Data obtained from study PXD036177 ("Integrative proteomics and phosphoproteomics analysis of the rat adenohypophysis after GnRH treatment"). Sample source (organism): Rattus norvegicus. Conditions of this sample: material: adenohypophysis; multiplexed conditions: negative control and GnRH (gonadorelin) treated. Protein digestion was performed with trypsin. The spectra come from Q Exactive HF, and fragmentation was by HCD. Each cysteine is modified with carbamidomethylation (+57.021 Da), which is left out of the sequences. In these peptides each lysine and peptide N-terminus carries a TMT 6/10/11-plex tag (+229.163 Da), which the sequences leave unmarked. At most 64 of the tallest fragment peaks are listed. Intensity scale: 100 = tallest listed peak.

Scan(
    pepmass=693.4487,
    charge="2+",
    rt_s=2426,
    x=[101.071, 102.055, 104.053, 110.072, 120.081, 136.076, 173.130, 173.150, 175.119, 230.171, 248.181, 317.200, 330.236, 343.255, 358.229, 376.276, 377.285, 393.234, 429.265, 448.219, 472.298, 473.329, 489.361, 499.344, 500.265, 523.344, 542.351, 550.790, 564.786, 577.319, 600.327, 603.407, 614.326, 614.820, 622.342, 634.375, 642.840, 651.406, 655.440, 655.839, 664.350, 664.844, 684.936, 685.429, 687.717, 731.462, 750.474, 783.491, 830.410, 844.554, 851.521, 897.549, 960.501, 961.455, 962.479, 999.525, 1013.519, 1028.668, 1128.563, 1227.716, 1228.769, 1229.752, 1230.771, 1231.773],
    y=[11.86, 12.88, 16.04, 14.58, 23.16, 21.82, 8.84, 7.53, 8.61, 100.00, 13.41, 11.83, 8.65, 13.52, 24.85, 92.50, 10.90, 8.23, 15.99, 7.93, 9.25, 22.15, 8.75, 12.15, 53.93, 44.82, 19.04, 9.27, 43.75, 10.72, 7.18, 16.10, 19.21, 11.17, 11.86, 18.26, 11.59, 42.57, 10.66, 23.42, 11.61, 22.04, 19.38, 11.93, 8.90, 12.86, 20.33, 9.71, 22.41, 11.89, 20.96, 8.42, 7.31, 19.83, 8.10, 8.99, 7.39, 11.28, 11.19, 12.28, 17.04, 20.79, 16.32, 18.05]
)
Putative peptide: QALLQNLK, near certain
Monoisotopic mass: 1384.8808 Da
Precursor mass error: +1.5 ppm
Intensity explained: 32%
Cleavages seen: 7 of 7
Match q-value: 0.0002
Protein: Myosin phosphatase Rho interacting protein (Mprip, A0A0G2JUR5)
Fragment ions: Imm-Q = 101.071 | intact tag = 230.171 | a1 = 330.236 | b1 = 358.229 | y1 = 376.276 | b2 = 429.265 | y2 = 489.361 | b3 = 542.351 | y3 = 603.407 | b4 = 655.440 | precursor-NH3 2+ = 684.936 | y4 = 731.462 | b5 = 783.491 | y5 = 844.554 | b6 = 897.549 | y7 = 1028.668